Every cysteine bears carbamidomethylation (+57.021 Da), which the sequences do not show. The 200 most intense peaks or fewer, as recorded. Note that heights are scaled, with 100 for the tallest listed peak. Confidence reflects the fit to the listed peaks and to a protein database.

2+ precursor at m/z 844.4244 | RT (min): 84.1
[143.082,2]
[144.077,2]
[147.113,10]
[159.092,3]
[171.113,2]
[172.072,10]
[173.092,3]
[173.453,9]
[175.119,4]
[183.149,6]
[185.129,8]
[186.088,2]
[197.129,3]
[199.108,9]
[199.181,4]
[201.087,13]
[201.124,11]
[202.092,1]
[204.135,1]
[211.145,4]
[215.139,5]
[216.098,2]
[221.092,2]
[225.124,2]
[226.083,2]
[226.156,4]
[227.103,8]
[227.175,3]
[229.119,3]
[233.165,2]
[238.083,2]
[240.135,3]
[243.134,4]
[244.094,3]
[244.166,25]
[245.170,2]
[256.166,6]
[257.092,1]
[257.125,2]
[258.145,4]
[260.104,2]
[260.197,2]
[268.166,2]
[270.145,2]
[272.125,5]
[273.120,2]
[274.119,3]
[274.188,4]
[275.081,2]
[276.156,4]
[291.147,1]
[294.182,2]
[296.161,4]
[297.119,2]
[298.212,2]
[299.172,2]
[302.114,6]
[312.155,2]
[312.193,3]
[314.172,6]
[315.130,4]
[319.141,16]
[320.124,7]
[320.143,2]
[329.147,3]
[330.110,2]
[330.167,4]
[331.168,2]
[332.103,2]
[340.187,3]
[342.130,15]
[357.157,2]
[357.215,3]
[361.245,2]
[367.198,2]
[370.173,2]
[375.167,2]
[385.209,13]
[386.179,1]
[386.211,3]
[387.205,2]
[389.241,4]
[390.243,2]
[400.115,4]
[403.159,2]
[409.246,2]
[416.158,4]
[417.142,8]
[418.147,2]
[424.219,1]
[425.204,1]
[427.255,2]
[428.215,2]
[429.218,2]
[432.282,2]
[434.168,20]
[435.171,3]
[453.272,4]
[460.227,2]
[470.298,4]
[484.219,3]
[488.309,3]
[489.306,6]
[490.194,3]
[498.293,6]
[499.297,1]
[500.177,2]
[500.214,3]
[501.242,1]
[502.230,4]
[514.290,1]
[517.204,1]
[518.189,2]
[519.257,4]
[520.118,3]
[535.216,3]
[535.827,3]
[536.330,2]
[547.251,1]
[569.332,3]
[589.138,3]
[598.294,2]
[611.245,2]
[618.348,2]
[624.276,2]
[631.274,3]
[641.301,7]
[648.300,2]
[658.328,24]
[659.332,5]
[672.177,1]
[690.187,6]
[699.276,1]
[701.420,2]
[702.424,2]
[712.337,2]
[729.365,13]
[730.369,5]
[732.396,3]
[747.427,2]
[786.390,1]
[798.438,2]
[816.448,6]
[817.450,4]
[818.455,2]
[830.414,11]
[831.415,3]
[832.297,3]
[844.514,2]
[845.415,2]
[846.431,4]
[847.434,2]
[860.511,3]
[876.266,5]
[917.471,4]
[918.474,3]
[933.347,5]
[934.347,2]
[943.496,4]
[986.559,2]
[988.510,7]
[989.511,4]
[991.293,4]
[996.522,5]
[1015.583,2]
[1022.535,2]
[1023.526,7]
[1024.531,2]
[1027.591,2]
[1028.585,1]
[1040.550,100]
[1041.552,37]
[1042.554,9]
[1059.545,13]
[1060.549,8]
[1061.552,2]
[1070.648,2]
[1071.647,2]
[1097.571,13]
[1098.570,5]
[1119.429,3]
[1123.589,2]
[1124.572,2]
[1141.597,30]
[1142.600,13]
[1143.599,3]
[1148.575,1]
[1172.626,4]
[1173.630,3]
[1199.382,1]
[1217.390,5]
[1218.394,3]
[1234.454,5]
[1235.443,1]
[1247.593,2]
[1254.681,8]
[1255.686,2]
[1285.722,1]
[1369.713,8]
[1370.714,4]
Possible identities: {"NGFDITPLTAPTGNNR": "99%"}
PTMs: none | Molecular formula: C72H114N22O25 | Precursor error: +1.0 ppm | Matched intensity: 50% | Bond coverage: 11 of 15 | Protein: Outer membrane autotransporter barrel domain protein (HMPREF0397_1639, D5REK4) | Protein positions: 1451-1466 | Organism: Fusobacterium nucleatum | Observed mass: 1686.834 Da | Residues whose order the peaks leave open: N1-G2, P11-T12, G13-N15
Annotated peaks: a2 (144.077) | internal TP-CO (171.113) | b2 (172.072) | internal TA (173.092) | y1 (175.119) | internal PL-CO (183.149) | internal IT-H2O (197.129) | internal TP (199.108) | internal DI-CO (201.124) | internal PL (211.145) | internal IT (215.139) | internal DI (229.119) | internal TAP (270.145) | internal TGN (273.120) | a3 (291.147) | internal ITP-H2O (294.182) | b3-NH3 (302.114) | internal DIT-H2O (312.155) | internal ITP (312.193) | b3 (319.141) | internal GFD (320.124) | b3 M+1 (320.143) | internal DIT (330.167) | internal DIT M+1 (331.168) | internal PTGN (370.173) | y3-NH3 (386.179) | b4-H2O (416.158) | b4-NH3 (417.142) | b4-NH3 M+1 (418.147) | b4 (434.168) | b4 M+1 (435.171) | y4 (460.227) | internal PTGNN (484.219) | a5 (519.257) | b5 (547.251) | b6-NH3 (631.274) | y6-NH3 (641.301) | b6 (648.300) | y6 (658.328) | y6 M+1 (659.332) | y7-NH3 (712.337) | y7 (729.365) | y7 M+1 (730.369) | y8 (830.414) | y8 M+1 (831.415) | y9 (943.496) | y10-H2O (1022.535) | y10-NH3 (1023.526) | y10-NH3 M+1 (1024.531) | y10 (1040.550) | y10 M+1 (1041.552) | y10 M+2 (1042.554) | y11-H2O (1123.589) | y11-NH3 (1124.572) | y11 (1141.597) | y11 M+1 (1142.600) | y11 M+2 (1143.599) | y12 (1254.681) | y12 M+1 (1255.686) | y13 (1369.713) | y13 M+1 (1370.714)

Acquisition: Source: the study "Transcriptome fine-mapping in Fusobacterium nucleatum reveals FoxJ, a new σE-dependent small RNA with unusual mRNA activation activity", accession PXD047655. Material from Fusobacterium nucleatum subsp. nucleatum ATCC 23726 was analysed. Recorded for this sample: strain: ATCC 23726; material: cells; genome: NZ_CP028109.1. The protease here was trypsin. Instrument and fragmentation method: Orbitrap Fusion, HCD.